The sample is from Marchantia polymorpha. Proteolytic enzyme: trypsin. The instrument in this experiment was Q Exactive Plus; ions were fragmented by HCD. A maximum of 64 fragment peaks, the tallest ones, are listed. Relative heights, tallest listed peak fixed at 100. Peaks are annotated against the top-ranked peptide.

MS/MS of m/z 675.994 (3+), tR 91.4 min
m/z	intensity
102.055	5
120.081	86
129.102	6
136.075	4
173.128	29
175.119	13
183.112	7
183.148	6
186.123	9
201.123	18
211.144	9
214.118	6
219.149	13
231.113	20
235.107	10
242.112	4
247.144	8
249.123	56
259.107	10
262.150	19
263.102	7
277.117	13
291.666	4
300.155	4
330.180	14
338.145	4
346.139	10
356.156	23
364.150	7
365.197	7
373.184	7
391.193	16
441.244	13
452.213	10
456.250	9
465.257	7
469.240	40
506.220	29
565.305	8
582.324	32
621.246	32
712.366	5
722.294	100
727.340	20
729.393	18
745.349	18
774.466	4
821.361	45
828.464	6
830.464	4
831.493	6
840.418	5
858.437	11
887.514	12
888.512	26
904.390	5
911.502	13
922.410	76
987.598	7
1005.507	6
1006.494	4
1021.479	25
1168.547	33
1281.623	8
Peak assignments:
175.119 → y1 +R
262.150 → y2 +S
391.193 → y3 +E
506.220 → y4 +D
621.246 → y5 +D
722.294 → y6 +T
821.361 → y7 +V
922.410 → y8 +T
1021.479 → y9 +V
1168.547 → y10 +F
1281.623 → y11 +I
277.117 → b2 +EF
745.349 → b7
858.437 → b8 +I
1005.507 → b9 +F
373.184 → y3-H2O
259.107 → b2-H2O
356.156 → b3-H2O
727.340 → b7-H2O
840.418 → b8-H2O
102.055 → a1
249.123 → a2
173.128 → int(VT-CO)
183.112 → int(VT-H2O)
201.123 → int(VT)
219.149 → int(FV-CO)
242.112 → int(PGS)
247.144 → int(FV)
469.240 → int(PGSNI)
582.324 → int(PGSNII)
120.081 → F immonium
Likeliest peptide: EFPGSNIIFVTVTDDESR
Estimated confidence: 90%
Modified residues: none | Elemental formula: C89H136N22O32 | Calculated monoisotopic mass: 2024.9691 Da | Matched intensity: 74% | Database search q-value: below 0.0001 | Precursor neutral mass: 2024.960 Da